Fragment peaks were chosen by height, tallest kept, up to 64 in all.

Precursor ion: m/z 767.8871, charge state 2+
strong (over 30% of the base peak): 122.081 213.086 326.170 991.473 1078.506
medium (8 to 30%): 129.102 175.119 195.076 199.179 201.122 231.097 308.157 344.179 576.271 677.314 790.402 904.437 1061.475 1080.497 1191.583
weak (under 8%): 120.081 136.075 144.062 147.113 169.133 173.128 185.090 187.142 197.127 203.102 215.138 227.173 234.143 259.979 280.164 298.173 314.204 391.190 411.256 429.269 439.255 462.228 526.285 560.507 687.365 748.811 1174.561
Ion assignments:
IS-CO internal	173.13
y1	175.12
TL-CO internal	187.14
TL-H2O internal	197.13
LI-CO internal	199.18
IS internal	201.12
a2	203.10
b2-H2O	213.09
TL internal	215.14
LI internal	227.17
b2	231.10
LIS internal	314.20
b3-H2O	326.17
b3	344.18
y3	391.19
b4-H2O	439.26
y4	462.23
b5-H2O	526.29
y5	576.27
y6	677.31
y7	790.40
y8	904.44
y9	991.47
y10-NH3	1061.48
y10	1078.51
y11-NH3	1174.56
y11	1191.58
Proposed sequence: ETLISSNLTNASER (near certain)
Calculated monoisotopic mass: 1533.7635 Da
Explained intensity: 75%
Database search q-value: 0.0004
Order taken from the database: E1-T2, S12-E13

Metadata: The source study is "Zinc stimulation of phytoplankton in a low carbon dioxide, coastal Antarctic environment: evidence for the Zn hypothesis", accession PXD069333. Conditions of this sample: organism: marine phytoplankton community (marine metagenome); material: seawater particulate biomass on GFF filter; setting: coastal Antarctic surface ocean, shipboard incubation; treatment: zinc. Proteolysis was carried out with trypsin. Mass spectrometer used: Orbitrap Fusion.